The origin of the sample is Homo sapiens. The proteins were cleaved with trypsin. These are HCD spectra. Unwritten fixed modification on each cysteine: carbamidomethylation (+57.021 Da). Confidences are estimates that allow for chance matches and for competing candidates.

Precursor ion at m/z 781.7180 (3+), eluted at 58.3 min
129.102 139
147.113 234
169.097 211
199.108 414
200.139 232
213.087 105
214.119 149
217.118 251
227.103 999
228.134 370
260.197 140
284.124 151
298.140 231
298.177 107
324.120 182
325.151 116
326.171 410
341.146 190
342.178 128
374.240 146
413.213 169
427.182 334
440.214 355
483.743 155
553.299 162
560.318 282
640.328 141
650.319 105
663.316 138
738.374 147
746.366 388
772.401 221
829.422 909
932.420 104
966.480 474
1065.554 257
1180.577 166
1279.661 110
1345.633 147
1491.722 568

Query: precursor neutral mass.
2342.132 Da; that is (m/z − 1.00728) times 3.

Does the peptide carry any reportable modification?
Yes. Present: carbamylation on the N-terminus.

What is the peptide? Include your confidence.
#1 [Carbamyl]-APEVNLNAPDVDVHGPDWNLK (0.99)

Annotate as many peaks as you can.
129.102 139 y1-H2O
147.113 234 y1
169.097 211 int(AP)
199.108 414 int(PE-CO)
200.139 232 int(NL-CO)
213.087 105 int(PD)
214.119 149 int(VN)
217.118 251 none
227.103 999 int(PE)
228.134 370 int(NL)
260.197 140 y2
284.124 151 int(APD)
298.140 231 none
298.177 107 none
324.120 182 none
325.151 116 none
326.171 410 int(PEV)
341.146 190 b3
342.178 128 int(NLN)
374.240 146 y3
413.213 169 int(NLNA)
427.182 334 int(PDVD)
440.214 355 b4
483.743 155 y8++
553.299 162 int(PEVNL)
560.318 282 y4
640.328 141 y11++
650.319 105 b6-NH3
663.316 138 none
738.374 147 none
746.366 388 y13++
772.401 221 y6
829.422 909 y7
932.420 104 none
966.480 474 y8
1065.554 257 y9
1180.577 166 y10
1279.661 110 none
1345.633 147 none
1491.722 568 y13

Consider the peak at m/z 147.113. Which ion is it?
For m/z 147.113, the assignment is y1: the last residue (K), charge 1+.

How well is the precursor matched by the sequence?
Calculated m/z: 781.7170; error: +1.3 ppm.

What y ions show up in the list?
y1, y2, y3, y4, y6, y7, y8, y9, y10, y11 and y13.